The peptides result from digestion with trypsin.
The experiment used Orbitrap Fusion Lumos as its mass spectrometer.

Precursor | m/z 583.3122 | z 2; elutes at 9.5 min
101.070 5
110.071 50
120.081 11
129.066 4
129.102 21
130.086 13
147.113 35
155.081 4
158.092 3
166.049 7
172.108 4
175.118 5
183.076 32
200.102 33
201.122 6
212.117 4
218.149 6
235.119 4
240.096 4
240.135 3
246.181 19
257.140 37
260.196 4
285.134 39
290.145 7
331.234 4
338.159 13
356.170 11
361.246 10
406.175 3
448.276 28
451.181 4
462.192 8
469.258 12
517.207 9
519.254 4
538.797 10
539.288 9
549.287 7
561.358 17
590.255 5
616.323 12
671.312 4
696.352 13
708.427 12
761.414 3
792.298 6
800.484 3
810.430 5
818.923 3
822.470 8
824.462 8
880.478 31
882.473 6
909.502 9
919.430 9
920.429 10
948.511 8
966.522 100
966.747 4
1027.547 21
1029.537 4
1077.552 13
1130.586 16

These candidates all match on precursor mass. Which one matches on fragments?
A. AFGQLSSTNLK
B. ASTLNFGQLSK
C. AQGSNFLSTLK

Answer: C (AQGSNFLSTLK).

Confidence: almost certain
Fragment annotation:
966.522	y9
147.113	y1
200.102	b2
183.076	b2-NH3
448.276	y4
129.102	y1-H2O
561.358	y5
130.086	y1-NH3
1077.552	y10-NH3
708.427	y6
120.081	F immonium
361.246	y3
909.502	y8
948.511	y9-H2O
822.470	y7
201.122	internal LS
101.070	Q immonium
172.108	a2
260.196	y2
240.096	b3-NH3